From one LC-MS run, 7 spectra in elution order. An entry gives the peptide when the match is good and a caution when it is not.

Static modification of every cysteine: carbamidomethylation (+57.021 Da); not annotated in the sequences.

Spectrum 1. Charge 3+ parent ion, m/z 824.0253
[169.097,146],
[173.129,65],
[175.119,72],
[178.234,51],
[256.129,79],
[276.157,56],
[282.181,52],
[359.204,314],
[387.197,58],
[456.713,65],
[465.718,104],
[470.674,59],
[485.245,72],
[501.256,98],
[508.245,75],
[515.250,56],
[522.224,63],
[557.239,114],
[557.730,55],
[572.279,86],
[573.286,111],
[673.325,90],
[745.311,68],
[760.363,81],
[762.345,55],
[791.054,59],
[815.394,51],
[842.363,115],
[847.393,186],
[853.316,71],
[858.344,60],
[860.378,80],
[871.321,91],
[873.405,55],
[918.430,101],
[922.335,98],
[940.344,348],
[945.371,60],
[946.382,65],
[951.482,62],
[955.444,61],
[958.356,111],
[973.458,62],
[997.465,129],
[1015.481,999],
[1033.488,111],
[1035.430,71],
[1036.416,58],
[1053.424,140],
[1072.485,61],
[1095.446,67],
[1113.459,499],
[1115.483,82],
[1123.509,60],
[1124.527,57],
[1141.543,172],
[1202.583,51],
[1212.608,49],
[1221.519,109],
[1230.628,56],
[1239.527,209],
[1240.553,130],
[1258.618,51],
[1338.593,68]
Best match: ETRTS[Phospho]SESIVSVPASSTSGS[Phospho]PSR via the M+1 peak
Estimated confidence: doubtful
Close rivals: ETRT[Phospho]SSESIVSVPASSTSGS[Phospho]PSR via the M+1 peak, doubtful; ETRTSS[Phospho]ESIVSVPASSTSGS[Phospho]PSR via the M+1 peak, doubtful; ET[Phospho]RTSSESIVSVPASSTSGS[Phospho]PSR via the M+1 peak, doubtful
The doubt is over which residue is modified.
Species: Mus musculus
Matched peaks (top candidate):
y11-98 1015.481
y11 1113.459
b8-18 940.344
y3 359.204
b11-18 1239.527
y9-98 847.393
internal-PA 169.097
b9-18 1053.424
y11^2+ 557.239
b8 958.356
y6-98 iso1 573.286
y10-98 918.430
b7 871.321
y7-98 673.325
y6-98 572.279
y8-98 760.363
b8-98 860.378
internal-PAS 256.129
y11-98^2+ 508.245
y1 175.119
y5-98 485.245
b7-18 853.316
b12-18 1338.593
y11-18 1095.446
y9 iso1 946.382
b9-98 973.458
y8 858.344
y9 945.371
b8-18^2+ 470.674
b3 387.197
b12-98 1258.618

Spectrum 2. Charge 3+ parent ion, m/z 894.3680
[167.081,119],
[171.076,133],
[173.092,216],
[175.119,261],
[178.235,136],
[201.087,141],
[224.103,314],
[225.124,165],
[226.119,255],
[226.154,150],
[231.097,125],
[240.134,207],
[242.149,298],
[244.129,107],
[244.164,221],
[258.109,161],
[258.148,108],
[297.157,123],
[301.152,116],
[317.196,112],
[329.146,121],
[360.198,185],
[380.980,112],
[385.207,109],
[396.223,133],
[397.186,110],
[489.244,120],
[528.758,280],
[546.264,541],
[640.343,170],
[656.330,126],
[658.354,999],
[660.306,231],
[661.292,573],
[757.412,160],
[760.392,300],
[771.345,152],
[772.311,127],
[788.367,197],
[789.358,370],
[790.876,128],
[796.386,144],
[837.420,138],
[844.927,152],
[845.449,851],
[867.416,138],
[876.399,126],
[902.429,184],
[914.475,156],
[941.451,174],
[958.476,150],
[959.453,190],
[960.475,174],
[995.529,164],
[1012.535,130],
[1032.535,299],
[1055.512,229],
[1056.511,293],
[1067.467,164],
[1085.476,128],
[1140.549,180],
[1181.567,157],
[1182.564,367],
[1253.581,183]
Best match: LQSTEFSPS[Phospho]GS[Phospho]EAGSPGLQN[Deamidated]GEGQR
Estimated confidence: leaning
Close rivals: LQSTEFS[Phospho]PSGSEAGS[Phospho]PGLQNGEGQR via the M+1 peak, doubtful
Matched peaks (top candidate):
y6 661.292
y5 546.264
y7 789.358
y12-18 1182.564
b2 242.149
y10 1056.511
y10^2+ 528.758
y1 175.119
y9 959.453
y3 360.198
y8 902.429
y13-18 1253.581
y9-18 941.451
b2-17 225.124
internal-EAG 258.109
y7-18 771.345
internal-PGLQ 396.223
y7-17 772.311
y4 489.244

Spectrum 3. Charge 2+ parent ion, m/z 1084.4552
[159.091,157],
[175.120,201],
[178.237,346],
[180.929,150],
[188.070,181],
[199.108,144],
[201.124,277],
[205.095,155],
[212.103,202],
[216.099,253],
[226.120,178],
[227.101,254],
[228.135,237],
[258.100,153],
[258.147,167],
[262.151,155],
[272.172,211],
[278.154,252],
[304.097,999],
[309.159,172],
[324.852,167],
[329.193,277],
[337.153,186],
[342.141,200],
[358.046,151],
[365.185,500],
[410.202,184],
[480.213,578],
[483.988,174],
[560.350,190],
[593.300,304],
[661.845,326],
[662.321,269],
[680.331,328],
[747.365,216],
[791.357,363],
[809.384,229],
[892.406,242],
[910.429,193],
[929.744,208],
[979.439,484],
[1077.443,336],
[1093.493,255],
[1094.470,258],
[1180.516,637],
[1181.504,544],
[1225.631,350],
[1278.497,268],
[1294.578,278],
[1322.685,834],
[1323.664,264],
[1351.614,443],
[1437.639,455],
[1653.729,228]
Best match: GDMISQSGLSNS[Phospho]TESLDSMK via the M+1 peak
Estimated confidence: tentative
Close rivals: GDMISQSGLSNST[Phospho]ESLDSMK via the M+1 peak, doubtful; GDMISQSGLSNSTES[Phospho]LDSMK via the M+1 peak, doubtful; GDMISQSGLS[Phospho]NSTESLDSMK via the M+1 peak, doubtful
The doubt is over which residue is modified.
Species: Mus musculus
Matched peaks (top candidate):
b3 304.097
y11-98 1180.516
y4 480.213
y3 365.185
y9-98 979.439
y14-98 1437.639
y7-18 791.357
y6 680.331
y5 593.300
internal-IS 201.124
y6-18 662.321
y11 1278.497
y10-98 1093.493
internal-SQ 216.099
y2 278.154
y8-18 892.406
y7 809.384
y8 910.429
internal-SGL 258.147

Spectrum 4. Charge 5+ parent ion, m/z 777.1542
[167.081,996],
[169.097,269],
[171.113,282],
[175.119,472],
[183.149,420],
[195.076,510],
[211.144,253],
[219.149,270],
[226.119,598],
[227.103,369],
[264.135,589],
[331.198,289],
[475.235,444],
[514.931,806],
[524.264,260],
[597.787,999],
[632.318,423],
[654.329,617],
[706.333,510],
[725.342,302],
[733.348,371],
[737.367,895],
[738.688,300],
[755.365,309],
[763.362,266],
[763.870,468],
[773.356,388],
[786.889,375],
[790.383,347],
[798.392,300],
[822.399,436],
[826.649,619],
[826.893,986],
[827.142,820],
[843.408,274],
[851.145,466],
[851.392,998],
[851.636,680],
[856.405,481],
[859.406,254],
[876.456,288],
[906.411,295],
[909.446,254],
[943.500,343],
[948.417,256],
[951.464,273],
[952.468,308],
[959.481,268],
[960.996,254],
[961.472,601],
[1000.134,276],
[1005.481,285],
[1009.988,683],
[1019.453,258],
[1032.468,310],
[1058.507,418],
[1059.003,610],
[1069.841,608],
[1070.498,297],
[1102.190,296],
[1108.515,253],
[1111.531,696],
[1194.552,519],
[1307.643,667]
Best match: VKEVHDELEDLPS[Phospho]PPPPLS[Phospho]PPPTTS[Phospho]PHKQTEDK
Estimated confidence: tentative
Close rivals: VKEVHDELEDLPS[Phospho]PPPPLS[Phospho]PPPTTSPHKQT[Phospho]EDK, doubtful; VKEVHDELEDLPS[Phospho]PPPPLS[Phospho]PPPTT[Phospho]SPHKQTEDK, doubtful; VKEVHDELEDLPS[Phospho]PPPPLS[Phospho]PPPT[Phospho]TSPHKQTEDK, doubtful
The doubt is over which residue is modified.
Matched peaks (top candidate):
b10^2+ 597.787
b13-98^2+ 737.367
y18-98^2+ 1009.988
b11 1307.643
b11^2+ 654.329
y19-98^2+ iso1 1059.003
y17-98^2+ 961.472
b10 1194.552
y15-98^2+ 856.405
y19-98^2+ 1058.507
y13^2+ 773.356
b2-17 211.144

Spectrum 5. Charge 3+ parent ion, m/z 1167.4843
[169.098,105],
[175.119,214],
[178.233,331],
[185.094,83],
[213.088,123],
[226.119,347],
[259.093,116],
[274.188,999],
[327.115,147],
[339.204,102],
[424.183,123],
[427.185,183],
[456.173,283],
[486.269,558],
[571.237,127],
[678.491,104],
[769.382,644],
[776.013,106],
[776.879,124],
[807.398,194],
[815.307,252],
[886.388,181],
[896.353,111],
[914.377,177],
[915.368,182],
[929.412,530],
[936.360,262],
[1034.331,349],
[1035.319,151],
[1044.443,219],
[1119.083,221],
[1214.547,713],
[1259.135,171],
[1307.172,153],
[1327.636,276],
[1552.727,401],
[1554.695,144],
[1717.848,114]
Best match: SGPAEEEDVPGS[Phospho]PCPDAGDPQLGLDCPGEPDVR via the M+1 peak
Estimated confidence: fairly confident
Close rivals: none
Explained intensity: 71%
Species: Mus musculus
Matched peaks:
y2 274.188
y11 1214.547
y7 769.382
y4 486.269
y8 929.412
y14 1552.727
internal-PQ 226.119
internal-PDAGD 456.173
y12 1327.636
b8 815.307
y9 1044.443
y1 175.119
internal-PAEE 427.185
b9 914.377
b6 571.237
y14^2+ 776.879
internal-PD 213.088
b5-18 424.183
internal-EE 259.093
b9-18 896.353
internal-PA 169.098
internal-PQL 339.204
internal-PD-28 185.094

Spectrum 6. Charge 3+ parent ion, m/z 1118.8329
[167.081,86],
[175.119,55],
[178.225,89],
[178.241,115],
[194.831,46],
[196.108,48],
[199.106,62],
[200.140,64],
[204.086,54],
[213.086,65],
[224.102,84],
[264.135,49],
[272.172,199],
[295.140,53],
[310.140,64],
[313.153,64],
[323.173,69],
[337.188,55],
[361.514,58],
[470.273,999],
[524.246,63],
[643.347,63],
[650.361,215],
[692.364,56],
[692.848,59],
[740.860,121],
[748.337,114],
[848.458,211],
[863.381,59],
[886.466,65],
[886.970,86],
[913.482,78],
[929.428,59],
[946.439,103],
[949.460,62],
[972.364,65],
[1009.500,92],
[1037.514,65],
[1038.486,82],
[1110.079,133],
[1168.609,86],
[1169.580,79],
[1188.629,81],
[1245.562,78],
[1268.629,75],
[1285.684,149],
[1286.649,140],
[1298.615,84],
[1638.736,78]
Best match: S[Phospho]PGAFDMSGVGGSLAESVGSPPPAATPTPT[Phospho]PPTR via the M+1 peak
Estimated confidence: tentative
Close rivals: SPGAFDMSGVGGSLAESVGS[Phospho]PPPAATPTPT[Phospho]PPTR via the M+1 peak, doubtful; SPGAFDMS[Phospho]GVGGSLAESVGSPPPAATPTPT[Phospho]PPTR via the M+1 peak, doubtful
The doubt is over which residue is modified.
Matched peaks (top candidate):
y4 470.273
y6-98 650.361
y8-98 848.458
y13-98 1285.684
y14^2+ 740.860
y6 748.337
y8 946.439
b2-98 167.081
b3-98 224.102
y12-98 1188.629
b14-98 1245.562
y9^2+ 524.246
y13-98^2+ 643.347
internal-TP 199.106
internal-PPAA 337.188
y1 175.119
b4-98 295.140

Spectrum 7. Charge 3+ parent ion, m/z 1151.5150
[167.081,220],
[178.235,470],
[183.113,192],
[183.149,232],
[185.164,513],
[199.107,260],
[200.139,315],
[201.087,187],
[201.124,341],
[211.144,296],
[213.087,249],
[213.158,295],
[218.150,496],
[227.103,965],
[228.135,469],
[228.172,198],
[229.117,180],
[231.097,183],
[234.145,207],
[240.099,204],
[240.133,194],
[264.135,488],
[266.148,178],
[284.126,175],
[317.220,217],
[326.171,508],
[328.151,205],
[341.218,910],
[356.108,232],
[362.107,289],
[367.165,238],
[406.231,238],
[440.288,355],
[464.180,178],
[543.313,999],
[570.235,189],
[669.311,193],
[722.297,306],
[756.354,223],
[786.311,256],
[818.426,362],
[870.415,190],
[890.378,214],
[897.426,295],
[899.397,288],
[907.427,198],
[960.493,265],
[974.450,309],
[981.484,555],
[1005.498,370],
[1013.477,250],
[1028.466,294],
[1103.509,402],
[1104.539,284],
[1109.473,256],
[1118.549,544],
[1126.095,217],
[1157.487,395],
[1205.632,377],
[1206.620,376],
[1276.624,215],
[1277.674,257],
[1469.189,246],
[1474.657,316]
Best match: IGFPETAEEELEEIASENSDS[Phospho]IYSSTPEVKA via the M+1 peak
Estimated confidence: tentative
Close rivals: IGFPETAEEELEEIASENS[Phospho]DSIYSSTPEVKA via the M+1 peak, doubtful; IGFPETAEEELEEIAS[Phospho]ENSDSIYSSTPEVKA via the M+1 peak, doubtful
The doubt is over which residue is modified.
Species: Mus musculus
Matched peaks (top candidate):
y5 543.313
y9 981.484
internal-PEV 326.171
y2 218.150
y8 818.426
y2-17 201.124
b13 1474.657
y2-18 200.139
b9 974.450
y20-18^2+ 1109.473
y3 317.220
internal-PET 328.151

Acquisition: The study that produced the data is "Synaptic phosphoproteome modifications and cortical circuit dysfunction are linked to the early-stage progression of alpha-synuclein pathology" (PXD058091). Biological source: Mus musculus. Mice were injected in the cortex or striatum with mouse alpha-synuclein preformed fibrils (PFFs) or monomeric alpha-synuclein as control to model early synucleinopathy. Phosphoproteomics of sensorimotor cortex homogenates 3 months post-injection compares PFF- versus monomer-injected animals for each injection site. Recorded for this sample: strain: C57; material: sensorimotor cortex homogenate; treatment: alpha-synuclein preformed fibrils; time: 3 months post-injection; extract: phosphopeptide enrichment (PolyMAC). For digestion, trypsin was used. The mass spectrometer used was Orbitrap Fusion Lumos, with HCD as the fragmentation method.